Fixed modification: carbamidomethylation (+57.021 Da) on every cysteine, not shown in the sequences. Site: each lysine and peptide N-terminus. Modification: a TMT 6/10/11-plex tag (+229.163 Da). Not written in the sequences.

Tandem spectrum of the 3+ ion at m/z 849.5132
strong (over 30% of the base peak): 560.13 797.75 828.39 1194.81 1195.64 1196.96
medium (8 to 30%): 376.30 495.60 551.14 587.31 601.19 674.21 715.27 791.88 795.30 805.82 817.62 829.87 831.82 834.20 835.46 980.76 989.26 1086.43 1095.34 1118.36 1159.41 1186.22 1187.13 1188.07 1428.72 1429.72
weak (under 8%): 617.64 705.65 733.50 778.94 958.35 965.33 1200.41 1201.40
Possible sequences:
1. KLEELELDEQQKK | 99%
Modifications: only the fixed ones; Formula: C102[13C]16H200N22[15N]4O34; Theoretical neutral mass: 2545.5138 Da; Error: +1.5 ppm; Matched intensity: 36%; Bond coverage: 8 of 12; Protein: Dual specificity mitogen-activated protein kinase kinase 2 (MAP2K2, P36507); Precursor neutral mass: 2545.518 Da
Peak labels:
mz,ion
376.30,y1
495.60,y4 2+
560.13,y5 2+
587.31,b1
601.19,b6 2+
617.64,y6 2+
674.21,y7 2+
705.65,b8-H2O 2+
715.27,b8 2+ or y2-H2O
733.50,y2
795.30,y9 2+
958.35,b4
980.76,y12 2+
1086.43,b12 2+
1118.36,y5
1200.41,b6
1428.72,b8
1429.72,b8 M+1

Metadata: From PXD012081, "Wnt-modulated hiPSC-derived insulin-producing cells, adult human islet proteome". The biological material was derived from Homo sapiens. Experimental condition: run type: fraction series; material: hiPSC-derived pancreatic endocrine cells and adult pancreatic islets (mixed in TMT pool); extract: basic pH reversed-phase peptide fraction. The proteins had been digested by trypsin. Peptides were fragmented with CID and the spectra were recorded on Orbitrap Fusion. MS2 resolution: low (0.5 m/z tolerance).